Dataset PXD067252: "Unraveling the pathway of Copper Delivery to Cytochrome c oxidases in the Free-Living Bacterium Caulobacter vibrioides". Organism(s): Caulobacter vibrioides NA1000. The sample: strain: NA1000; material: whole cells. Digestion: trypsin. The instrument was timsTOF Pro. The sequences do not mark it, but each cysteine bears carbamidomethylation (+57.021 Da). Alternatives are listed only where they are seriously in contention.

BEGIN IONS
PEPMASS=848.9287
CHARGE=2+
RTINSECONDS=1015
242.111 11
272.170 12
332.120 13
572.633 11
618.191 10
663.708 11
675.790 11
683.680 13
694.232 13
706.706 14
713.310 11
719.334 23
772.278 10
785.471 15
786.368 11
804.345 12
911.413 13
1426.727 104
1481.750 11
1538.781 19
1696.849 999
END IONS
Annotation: 272.17 is y2 | 1426.73 is y13 | 1696.85 is p
Possible sequences:
#1 [Acetyl]-VEPGSPSEDKTQKPR: tentative
Precursor neutral mass: 1695.843 Da